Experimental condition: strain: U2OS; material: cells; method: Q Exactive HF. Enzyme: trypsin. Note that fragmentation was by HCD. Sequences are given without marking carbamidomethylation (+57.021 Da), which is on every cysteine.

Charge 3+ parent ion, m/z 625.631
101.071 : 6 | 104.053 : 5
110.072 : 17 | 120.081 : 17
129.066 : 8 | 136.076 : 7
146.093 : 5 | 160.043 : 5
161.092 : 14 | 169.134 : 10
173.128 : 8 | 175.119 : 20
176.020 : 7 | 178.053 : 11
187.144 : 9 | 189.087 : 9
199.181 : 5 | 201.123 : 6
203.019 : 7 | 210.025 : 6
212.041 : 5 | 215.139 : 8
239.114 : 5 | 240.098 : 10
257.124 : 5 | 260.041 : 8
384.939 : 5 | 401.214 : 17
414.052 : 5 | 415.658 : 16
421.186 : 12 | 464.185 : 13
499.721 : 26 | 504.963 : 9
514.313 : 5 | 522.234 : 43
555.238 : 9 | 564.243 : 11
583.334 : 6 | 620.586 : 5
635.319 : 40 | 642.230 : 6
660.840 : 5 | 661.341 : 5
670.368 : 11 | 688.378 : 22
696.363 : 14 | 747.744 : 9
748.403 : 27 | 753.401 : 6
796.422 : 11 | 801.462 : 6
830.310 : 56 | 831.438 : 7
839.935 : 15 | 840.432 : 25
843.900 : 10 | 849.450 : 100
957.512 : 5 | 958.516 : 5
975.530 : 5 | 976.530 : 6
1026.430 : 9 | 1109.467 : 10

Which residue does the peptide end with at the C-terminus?
It is arginine (R).

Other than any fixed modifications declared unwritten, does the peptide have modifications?
No, none to report.

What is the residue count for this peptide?
Number of residues: 17.

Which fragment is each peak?
  175.119 y1
  421.186 y3
  522.234 y4
  635.319 y5
  748.403 y6
  849.450 y7
  843.900 y15²⁺
  189.087 b2
  830.310 b8
  415.658 b8²⁺
  464.185 b9²⁺
  1026.430 b10
  564.243 b11²⁺
  831.438 y7-H2O
  1109.467 b11-H2O
  555.238 b11-H2O²⁺
  161.092 a2
  173.128 VT-CO internal
  187.144 TL-CO internal
  201.123 VT internal
  215.139 TL internal
  104.053 imm. M
  110.072 imm. H

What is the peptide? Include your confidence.
TSMDSHGNPVTLLTMDR [confident, 99%]

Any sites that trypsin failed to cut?
The peptide contains none.

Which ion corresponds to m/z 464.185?
That's b9²⁺ at m/z 464.185, in other words the first 9 residues (TSMDSHGNP), charge 2+.

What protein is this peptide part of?
E3 ubiquitin-protein ligase ZNRF3 (ZNRF3, Q9ULT6), residues 385 to 401.

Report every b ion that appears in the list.
b2, b8, b9, b10 and b11.